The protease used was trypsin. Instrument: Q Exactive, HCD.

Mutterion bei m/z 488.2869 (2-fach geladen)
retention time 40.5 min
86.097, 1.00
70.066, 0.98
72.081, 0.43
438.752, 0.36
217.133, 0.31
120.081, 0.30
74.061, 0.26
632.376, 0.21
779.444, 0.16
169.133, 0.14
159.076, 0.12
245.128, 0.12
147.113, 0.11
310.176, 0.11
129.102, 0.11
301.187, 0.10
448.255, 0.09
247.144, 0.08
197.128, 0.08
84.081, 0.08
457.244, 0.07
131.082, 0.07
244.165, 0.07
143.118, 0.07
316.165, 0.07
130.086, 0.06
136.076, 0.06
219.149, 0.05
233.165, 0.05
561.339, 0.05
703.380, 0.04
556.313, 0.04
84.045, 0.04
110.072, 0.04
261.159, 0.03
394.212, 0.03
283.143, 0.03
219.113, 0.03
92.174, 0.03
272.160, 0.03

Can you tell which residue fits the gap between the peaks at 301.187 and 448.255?
Observed 147.068, residue mass 147.068, matched to phenylalanine (F).

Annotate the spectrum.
{"y1 +K": 147.113, "y2 +P": 244.165, "y3 +G": 301.187, "y4 +F": 448.255, "y5 +I": 561.339, "y6 +A": 632.376, "y7 +F": 779.444, "y8^2+ +P": 438.752, "b2 +VP": 197.128, "y1-H2O": 129.102, "y1-NH3": 130.086, "a2": 169.133, "PF-CO internal": 217.133, "FA internal": 219.113, "IF-CO internal": 233.165, "PF internal": 245.128, "IF internal": 261.159, "PFA internal": 316.165, "immonium P": 70.066, "immonium V": 72.081, "immonium K-NH3": 84.081, "immonium L/I": 86.097, "immonium F": 120.081}

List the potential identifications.
* VPFAIFGPK [0.99]
Further peaks fit a co-eluting peptide: TGIFVFYK (2+, m/z 487.77): b2 159.076, b3 272.160, y2 310.176, y3 457.244, y4 556.313, y5 703.380